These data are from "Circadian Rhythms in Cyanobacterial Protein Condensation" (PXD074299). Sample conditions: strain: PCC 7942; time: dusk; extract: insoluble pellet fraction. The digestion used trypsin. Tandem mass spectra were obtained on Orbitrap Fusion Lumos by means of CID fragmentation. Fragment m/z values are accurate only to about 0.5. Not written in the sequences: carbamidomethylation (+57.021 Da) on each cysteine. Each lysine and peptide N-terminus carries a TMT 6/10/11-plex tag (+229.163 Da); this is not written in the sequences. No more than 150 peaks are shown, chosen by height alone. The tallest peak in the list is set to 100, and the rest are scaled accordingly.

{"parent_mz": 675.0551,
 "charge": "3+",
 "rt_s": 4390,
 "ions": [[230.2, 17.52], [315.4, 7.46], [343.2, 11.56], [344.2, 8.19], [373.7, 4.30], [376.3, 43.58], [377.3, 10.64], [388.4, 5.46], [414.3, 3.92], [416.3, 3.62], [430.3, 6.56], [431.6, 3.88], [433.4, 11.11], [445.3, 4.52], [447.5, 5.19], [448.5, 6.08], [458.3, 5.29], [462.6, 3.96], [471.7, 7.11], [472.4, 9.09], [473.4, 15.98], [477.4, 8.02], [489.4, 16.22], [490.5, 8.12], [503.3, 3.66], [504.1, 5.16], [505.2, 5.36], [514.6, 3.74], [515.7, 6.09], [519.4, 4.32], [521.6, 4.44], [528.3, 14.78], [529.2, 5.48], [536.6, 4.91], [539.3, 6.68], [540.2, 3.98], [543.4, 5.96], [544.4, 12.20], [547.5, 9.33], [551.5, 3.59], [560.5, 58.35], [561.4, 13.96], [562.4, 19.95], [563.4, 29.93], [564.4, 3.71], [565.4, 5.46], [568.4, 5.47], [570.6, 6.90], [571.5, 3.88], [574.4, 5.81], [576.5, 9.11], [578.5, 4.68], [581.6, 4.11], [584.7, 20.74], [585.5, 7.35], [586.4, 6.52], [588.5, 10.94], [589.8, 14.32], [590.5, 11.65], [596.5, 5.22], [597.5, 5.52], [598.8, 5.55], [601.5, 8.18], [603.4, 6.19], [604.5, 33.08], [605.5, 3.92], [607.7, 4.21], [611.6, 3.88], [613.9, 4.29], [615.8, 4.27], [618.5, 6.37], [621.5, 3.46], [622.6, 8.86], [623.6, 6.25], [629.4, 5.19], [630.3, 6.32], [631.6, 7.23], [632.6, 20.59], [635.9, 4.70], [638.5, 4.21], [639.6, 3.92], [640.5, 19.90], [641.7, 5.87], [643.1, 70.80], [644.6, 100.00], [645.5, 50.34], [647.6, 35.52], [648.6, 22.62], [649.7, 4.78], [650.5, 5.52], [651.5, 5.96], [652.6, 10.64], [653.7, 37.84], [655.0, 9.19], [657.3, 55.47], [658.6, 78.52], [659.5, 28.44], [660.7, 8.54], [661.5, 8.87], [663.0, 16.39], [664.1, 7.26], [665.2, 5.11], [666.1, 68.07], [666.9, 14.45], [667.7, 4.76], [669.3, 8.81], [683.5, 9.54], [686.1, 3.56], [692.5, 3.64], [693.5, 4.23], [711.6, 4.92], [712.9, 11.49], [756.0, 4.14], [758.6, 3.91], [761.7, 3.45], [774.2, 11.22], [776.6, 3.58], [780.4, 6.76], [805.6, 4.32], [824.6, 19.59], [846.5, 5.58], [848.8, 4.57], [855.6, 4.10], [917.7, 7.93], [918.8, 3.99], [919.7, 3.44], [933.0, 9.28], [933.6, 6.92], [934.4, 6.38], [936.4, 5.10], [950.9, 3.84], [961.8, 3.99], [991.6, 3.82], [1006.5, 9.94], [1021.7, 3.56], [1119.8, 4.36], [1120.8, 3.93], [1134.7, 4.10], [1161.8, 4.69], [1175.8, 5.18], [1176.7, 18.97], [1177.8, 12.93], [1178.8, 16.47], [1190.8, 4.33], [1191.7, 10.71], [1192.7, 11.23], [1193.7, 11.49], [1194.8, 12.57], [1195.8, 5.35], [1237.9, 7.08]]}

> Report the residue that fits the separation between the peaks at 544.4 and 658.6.
Subtraction gives 114.2, which matches the residue mass of asparagine (N) (114.0).

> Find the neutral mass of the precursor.
That works out to 2022.143 Da: (m/z − 1.00728) × 3.

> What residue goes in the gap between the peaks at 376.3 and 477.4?
Gap 101.1: threonine (T), residue mass 101.0.

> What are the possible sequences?
VQSNGNLLIGSAYTK
Match probability: 90%

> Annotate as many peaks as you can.
376.3 y1, 477.4 y2, 640.5 y3, 711.6 y4, 855.6 y6, 1194.8 y9, 655.0 y10++, 544.4 b3, 658.6 b4, 528.3 b8++, 657.3 b11++, 774.2 b13++, 824.6 b14++, 604.5 b10-H2O++, 683.5 y11++ or b12-H2O++, 669.3 precursor-H2O+++, 377.3 y1 13C, 641.7 y3 13C, 659.5 b4 13C, 1195.8 y9 13C

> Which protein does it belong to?
Transcriptional regulator AbrB (Synpcc7942_1969, Q31LS0), residues 78 to 92.

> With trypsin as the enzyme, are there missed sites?
The peptide contains none.

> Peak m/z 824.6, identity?
m/z 824.6 corresponds to b14++, i.e. the first 14 residues (VQSNGNLLIGSAYT), charge 2+.

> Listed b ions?
b3, b4, b8, b11, b13 and b14.